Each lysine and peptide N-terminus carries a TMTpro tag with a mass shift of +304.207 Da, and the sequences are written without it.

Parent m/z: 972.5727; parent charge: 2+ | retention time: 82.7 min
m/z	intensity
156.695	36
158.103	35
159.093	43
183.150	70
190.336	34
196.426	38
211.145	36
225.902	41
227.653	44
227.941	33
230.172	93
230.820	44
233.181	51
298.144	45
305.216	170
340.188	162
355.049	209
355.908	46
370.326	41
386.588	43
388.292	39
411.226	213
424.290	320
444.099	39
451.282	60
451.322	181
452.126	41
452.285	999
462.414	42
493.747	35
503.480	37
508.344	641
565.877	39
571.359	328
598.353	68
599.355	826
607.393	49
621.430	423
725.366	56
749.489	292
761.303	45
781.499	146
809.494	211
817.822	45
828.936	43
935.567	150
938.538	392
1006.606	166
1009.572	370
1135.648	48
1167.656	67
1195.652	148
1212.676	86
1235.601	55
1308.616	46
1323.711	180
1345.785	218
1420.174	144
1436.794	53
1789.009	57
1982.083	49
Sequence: FFPLEAWQIGK
Probability: 99%
Share of listed intensity explained: 79%; Bonds covered: 9 of 10; Measured neutral mass: 1943.131 Da; Order not fixed by the main ion series: P3-L4
Assigned peaks:
immonium W: 159.09
int(PL-CO): 183.15
int(PL): 211.15
whole tag: 305.22
int(PLE): 340.19
int(PLEA): 411.23
a1+: 424.29
y1+: 451.32
b1+: 452.29
y2+: 508.34
a2+: 571.36
b2+: 599.36
y3+: 621.43
int(PLEAWQ): 725.37
y4+: 749.49
a4+: 781.50
b4+: 809.49
y5+: 935.57
b5+: 938.54
y6+: 1006.61
b6+: 1009.57
y7+: 1135.65
a7+: 1167.66
b7+: 1195.65
b8+: 1323.71
y9+: 1345.79
b9+: 1436.79

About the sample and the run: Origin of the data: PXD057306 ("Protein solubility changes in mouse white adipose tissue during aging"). The sample was taken from Mus musculus. Sample conditions: run type: fraction series; material: white adipose tissue; fraction: basic pH reverse phase fraction 19. Proteins were cut into peptides with trypsin. Fragmentation was carried out by HCD, with Q Exactive HF as the instrument.